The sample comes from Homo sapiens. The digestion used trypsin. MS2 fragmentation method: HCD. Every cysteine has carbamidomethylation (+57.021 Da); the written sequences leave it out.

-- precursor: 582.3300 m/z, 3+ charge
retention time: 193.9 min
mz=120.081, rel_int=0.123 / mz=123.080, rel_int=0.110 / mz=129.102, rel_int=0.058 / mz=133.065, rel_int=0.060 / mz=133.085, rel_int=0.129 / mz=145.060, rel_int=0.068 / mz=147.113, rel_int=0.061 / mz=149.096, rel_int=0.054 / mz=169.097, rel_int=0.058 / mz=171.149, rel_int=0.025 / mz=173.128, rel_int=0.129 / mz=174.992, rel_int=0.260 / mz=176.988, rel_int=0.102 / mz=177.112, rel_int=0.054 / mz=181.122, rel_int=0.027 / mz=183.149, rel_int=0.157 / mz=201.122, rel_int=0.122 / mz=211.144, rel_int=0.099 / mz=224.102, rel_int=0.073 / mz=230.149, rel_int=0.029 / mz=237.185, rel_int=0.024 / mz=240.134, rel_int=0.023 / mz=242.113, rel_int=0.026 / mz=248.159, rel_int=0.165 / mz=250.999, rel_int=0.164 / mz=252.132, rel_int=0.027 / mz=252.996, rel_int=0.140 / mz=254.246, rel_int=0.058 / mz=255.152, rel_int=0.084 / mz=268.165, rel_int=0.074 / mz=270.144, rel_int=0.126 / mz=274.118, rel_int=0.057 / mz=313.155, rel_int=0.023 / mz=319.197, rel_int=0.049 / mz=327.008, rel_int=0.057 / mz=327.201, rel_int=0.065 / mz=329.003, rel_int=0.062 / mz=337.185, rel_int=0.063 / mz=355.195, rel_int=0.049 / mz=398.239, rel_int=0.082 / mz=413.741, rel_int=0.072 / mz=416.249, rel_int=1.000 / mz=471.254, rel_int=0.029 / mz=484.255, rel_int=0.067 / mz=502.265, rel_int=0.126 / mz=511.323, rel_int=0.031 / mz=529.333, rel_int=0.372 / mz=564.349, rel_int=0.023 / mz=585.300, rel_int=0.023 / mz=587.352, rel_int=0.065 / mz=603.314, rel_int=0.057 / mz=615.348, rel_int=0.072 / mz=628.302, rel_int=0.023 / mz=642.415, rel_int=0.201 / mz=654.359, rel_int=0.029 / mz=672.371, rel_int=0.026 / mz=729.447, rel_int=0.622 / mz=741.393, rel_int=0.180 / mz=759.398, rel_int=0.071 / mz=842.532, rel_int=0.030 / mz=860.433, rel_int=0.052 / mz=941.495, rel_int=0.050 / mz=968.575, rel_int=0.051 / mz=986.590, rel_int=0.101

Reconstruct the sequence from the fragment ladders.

The precursor, m/z 582.3300 with charge state 3+, has neutral mass 1743.968 Da.

y ions, from the C-terminus, starting at water plus a proton (19.018):
y1 147.113: +128.095 = K
y2 248.159: +101.046 = T
y3 319.197: +71.038 = A
y4 416.249: +97.052 = P
y5 529.333: +113.084 = L/I
y6 642.415: +113.082 = L/I
y7 729.447: +87.032 = S
y8 842.532: +113.085 = L/I
y10 986.590: +144.058 = perhaps G + S (order unknown)
The gap from the last y ion to the whole peptide (MH+) is 758.39, which corresponds to an unassigned stretch

b ladder, read from the N-terminal end, beginning with a proton (1.007):
b 145.060: +144.053 = perhaps G + S (order unknown)
b 242.113: +97.053 = P
b 355.195: +113.082 = L/I
b 759.398: +404.203 = an unassigned stretch

Together the steps give [144.053]PL[404.203][144.058]LSLLPATK, with each open stretch written as its mass. Any L could be I.

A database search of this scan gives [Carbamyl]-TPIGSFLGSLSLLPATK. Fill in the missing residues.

[Carbamyl]-T accounts for the 144.053 gap (calc. 144.053).
GSFL accounts for the 404.203 gap (calc. 404.206).
GS accounts for the 144.058 gap (calc. 144.053).
Calculated mass 1743.977 Da; observed 1743.968 Da.

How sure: 99%
Annotated peaks: 120.081: imm(F), 129.102: y1-H2O, 145.060: b1, 147.113: y1, 169.097: internal-PA, 173.128: internal-SL-CO, 183.149: internal-PI-CO, 201.122: internal-SL, 211.144: internal-PI, 224.102: b2-H2O, 230.149: y2-H2O, 242.113: b2, 248.159: y2, 252.132: internal-PAT-H2O, 268.165: internal-PIG, 270.144: internal-PAT, 319.197: y3, 327.201: a3, 337.185: b3-H2O, 355.195: b3, 398.239: y4-H2O, 416.249: y4, 502.265: internal-PIGSF, 511.323: y5-H2O, 529.333: y5, 615.348: internal-PIGSFL, 628.302: b6-H2O, 642.415: y6, 729.447: y7, 741.393: b7-H2O, 759.398: b7, 842.532: y8, 968.575: y10-H2O, 986.590: y10